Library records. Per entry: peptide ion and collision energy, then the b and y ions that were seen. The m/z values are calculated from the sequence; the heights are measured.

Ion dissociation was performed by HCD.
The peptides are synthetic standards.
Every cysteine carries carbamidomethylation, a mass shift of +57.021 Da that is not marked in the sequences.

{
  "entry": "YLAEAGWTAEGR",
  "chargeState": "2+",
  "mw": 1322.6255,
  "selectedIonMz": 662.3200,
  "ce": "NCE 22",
  "mz": [1160.569, 1092.500, 1047.485, 976.448, 963.457, 892.420, 847.406, 791.372, 776.369, 719.347, 605.293, 580.788, 548.271, 533.268, 524.246, 488.728, 477.234, 432.220, 424.206, 361.183, 348.192, 277.155, 232.140, 175.119],
  "intensity": [3, 3, 100, 41, 2, 4, 63, 9, 89, 25, 10, 8, 25, 35, 24, 1, 26, 16, 2, 7, 31, 73, 11, 2],
  "assignment": ["y11", "b10", "y10", "y9", "b9", "b8", "y8", "b7", "y7", "y6", "b6", "y11++", "b5", "y5", "y10++", "y9++", "b4", "y4", "y8++", "y3", "b3", "b2", "y2", "y1"]
}

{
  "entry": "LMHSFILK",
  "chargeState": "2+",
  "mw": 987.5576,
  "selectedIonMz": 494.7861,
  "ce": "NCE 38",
  "mz": [875.481, 744.440, 729.375, 616.291, 607.381, 520.349, 469.223, 438.244, 382.191, 373.281, 372.724, 260.197, 147.113],
  "intensity": [12, 36, 16, 40, 41, 13, 17, 9, 31, 10, 40, 57, 100],
  "assignment": ["y7", "y6", "b6", "b5", "y5", "y4", "b4", "y7++", "b3", "y3", "y6++", "y2", "y1"]
}

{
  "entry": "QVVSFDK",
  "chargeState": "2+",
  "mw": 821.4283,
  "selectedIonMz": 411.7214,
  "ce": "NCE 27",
  "mz": [694.377, 676.330, 595.309, 496.240, 409.208, 327.203, 298.158, 262.140, 228.134, 147.113],
  "intensity": [6, 3, 69, 100, 30, 2, 10, 43, 8, 38],
  "assignment": ["y6", "b6", "y5", "y4", "y3", "b3", "y5++", "y2", "b2", "y1"]
}

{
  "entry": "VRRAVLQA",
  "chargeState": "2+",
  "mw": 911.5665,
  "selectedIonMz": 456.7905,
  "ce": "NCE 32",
  "mz": [695.468, 657.404, 582.383, 412.267, 407.256, 348.237, 331.198, 291.695, 256.177, 218.114],
  "intensity": [17, 19, 4, 100, 10, 50, 6, 19, 6, 33],
  "assignment": ["b6", "y6", "b5", "b7++", "y7++", "b6++", "y3", "b5++", "b2", "y2"]
}

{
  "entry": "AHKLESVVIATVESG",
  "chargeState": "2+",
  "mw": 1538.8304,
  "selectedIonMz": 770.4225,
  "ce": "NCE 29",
  "mz": [1377.774, 1248.731, 1149.663, 1048.615, 977.578, 864.494, 765.425, 732.906, 689.390, 676.351, 666.357, 624.869, 579.325, 575.335, 563.267, 524.811, 492.230, 489.293, 450.282, 432.751, 391.182, 337.198, 292.114, 209.103, 163.071],
  "intensity": [7, 19, 37, 70, 74, 100, 56, 16, 58, 16, 16, 16, 23, 60, 19, 49, 19, 53, 16, 37, 12, 14, 44, 44, 26],
  "assignment": ["b13", "b12", "b11", "b10", "b9", "b8", "b7", "b14++", "b13++", "y7", "b6", "b12++", "b5", "b11++", "y6", "b10++", "y5", "b9++", "b4", "b8++", "y4", "b3", "y3", "b2", "y2"]
}

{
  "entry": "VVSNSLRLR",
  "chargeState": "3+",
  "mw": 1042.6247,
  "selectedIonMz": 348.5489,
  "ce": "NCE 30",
  "mz": [644.420, 472.785, 435.264, 423.251, 379.735, 322.714, 288.203, 199.144, 175.119],
  "intensity": [2, 58, 2, 100, 5, 3, 5, 4, 15],
  "assignment": ["y5", "y8++", "b8++", "y7++", "y6++", "y5++", "y2", "b2", "y1"]
}

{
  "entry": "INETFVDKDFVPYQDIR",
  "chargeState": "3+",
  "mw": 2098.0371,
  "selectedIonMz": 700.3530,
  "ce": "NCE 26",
  "mz": [1395.690, 1308.647, 1280.663, 1209.579, 1152.568, 1062.510, 1037.542, 993.484, 936.462, 890.473, 871.941, 821.417, 819.388, 791.405, 747.883, 704.361, 698.349, 694.352, 640.835, 605.293, 531.759, 531.289, 458.225, 445.740, 403.230, 396.206, 357.177, 288.203, 228.134, 175.119],
  "intensity": [1, 9, 1, 17, 2, 6, 2, 9, 11, 5, 7, 5, 2, 100, 3, 6, 2, 10, 5, 10, 3, 7, 3, 2, 2, 45, 4, 21, 9, 2],
  "assignment": ["y11", "b11", "y10", "b10", "y9", "b9", "y8", "y16++", "y15++", "y7", "y14++", "y13++", "b7", "y6", "y12++", "b6", "y11++", "y5", "y10++", "b5", "b9++", "y4", "b4", "y7++", "y3", "y6++", "b3", "y2", "b2", "y1"]
}

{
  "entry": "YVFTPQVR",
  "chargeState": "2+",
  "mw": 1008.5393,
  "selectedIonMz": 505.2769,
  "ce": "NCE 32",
  "mz": [846.483, 747.415, 600.346, 499.299, 410.207, 263.139, 250.153, 175.119],
  "intensity": [7, 100, 17, 30, 1, 18, 6, 4],
  "assignment": ["y7", "y6", "y5", "y4", "b3", "b2", "y4++", "y1"]
}

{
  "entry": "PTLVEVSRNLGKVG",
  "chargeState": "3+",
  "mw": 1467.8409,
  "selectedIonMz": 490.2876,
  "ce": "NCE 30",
  "mz": [1166.653, 1157.664, 1109.631, 1058.595, 996.547, 929.553, 830.484, 743.452, 686.401, 647.878, 639.371, 635.878, 587.351, 583.830, 579.336, 555.319, 540.303, 529.801, 498.777, 473.308, 465.280, 441.756, 415.746, 411.260, 360.224, 312.192, 303.203, 294.179, 199.108, 175.108],
  "intensity": [3, 9, 2, 25, 3, 12, 16, 3, 87, 16, 6, 100, 3, 7, 76, 4, 9, 41, 11, 2, 40, 4, 4, 10, 12, 22, 12, 33, 67, 42],
  "assignment": ["b11", "y11", "b10", "y10", "b9", "y9", "y8", "y7", "y13++", "b12++", "b6", "y12++", "y6", "b11++", "y11++", "b10++", "b5", "y10++", "b9++", "y5", "y9++", "b8++", "y8++", "b4", "y4", "b3", "y3", "y6++", "b2", "y2"]
}

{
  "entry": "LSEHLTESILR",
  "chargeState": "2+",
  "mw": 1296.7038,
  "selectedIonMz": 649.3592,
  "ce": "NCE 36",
  "mz": [1184.627, 1097.595, 968.552, 897.431, 831.493, 810.399, 718.409, 681.357, 617.362, 592.817, 580.309, 562.303, 549.301, 488.319, 484.780, 467.225, 449.219, 401.287, 288.203, 201.123, 175.119],
  "intensity": [5, 6, 21, 2, 84, 2, 100, 3, 17, 13, 7, 2, 4, 21, 38, 19, 5, 3, 4, 6, 23],
  "assignment": ["y10", "y9", "y8", "b8", "y7", "b7", "y6", "b6", "y5", "y10++", "b5", "b10++", "y9++", "y4", "y8++", "b4", "b8++", "y3", "y2", "b2", "y1"]
}

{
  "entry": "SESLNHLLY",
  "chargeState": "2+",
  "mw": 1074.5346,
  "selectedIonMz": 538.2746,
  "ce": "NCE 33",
  "mz": [988.510, 894.468, 859.467, 781.384, 772.435, 668.300, 659.351, 545.308, 531.241, 430.237, 391.196, 334.654, 304.114, 295.165, 217.082, 182.081],
  "intensity": [1, 23, 44, 61, 6, 46, 13, 12, 3, 1, 4, 8, 16, 17, 100, 93],
  "assignment": ["y8", "b8", "y7", "b7", "y6", "b6", "y5", "y4", "b5", "y7++", "b7++", "b6++", "b3", "y2", "b2", "y1"]
}

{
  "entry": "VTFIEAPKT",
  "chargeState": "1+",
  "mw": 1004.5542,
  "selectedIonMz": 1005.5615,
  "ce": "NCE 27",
  "mz": [906.493, 805.445, 758.408, 661.356, 658.377, 590.318, 545.293, 461.276, 416.250, 348.192, 345.213, 248.160, 201.123],
  "intensity": [5, 7, 5, 43, 8, 23, 32, 9, 47, 16, 100, 10, 2],
  "assignment": ["y8", "y7", "b7", "b6", "y6", "b5", "y5", "b4", "y4", "b3", "y3", "y2", "b2"]
}